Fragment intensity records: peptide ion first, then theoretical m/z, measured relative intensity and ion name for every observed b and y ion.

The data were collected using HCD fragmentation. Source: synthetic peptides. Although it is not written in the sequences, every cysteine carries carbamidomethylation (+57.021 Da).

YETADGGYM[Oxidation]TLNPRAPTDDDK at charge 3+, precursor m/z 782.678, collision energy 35
147.113	38	y1
262.140	55	y2
293.113	100	b2
377.167	29	y3
394.161	31	b3
507.746	12	y9(2+)
564.768	10	y10(2+)
621.310	11	y11(2+)
671.833	17	y12(2+)
690.294	27	y6
745.351	22	y13(2+)
761.331	18	y7
855.394	9	y15(2+)
883.904	34	y16(2+)
917.432	10	y8
941.418	23	y17(2+)
976.936	12	y18(2+)
1014.485	74	y9
1027.460	18	y19(2+)
1128.528	41	y10
1241.612	18	y11
1342.660	24	y12

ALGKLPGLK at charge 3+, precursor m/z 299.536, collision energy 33
147.113	28	y1
185.128	5	b2
207.639	4	y4(2+)
260.197	18	y2
317.218	28	y3
328.229	1	y6(2+)
356.739	3	y7(2+)
414.271	100	y4
483.329	2	b5
527.355	24	y5
655.450	1	y6
712.472	5	y7

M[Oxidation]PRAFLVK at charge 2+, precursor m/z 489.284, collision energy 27
147.113	100	y1
246.181	14	y2
310.155	3	b5(2+)
359.265	2	y3
366.697	9	b6(2+)
416.231	3	b7(2+)
619.302	11	b5
732.386	43	b6
831.455	67	b7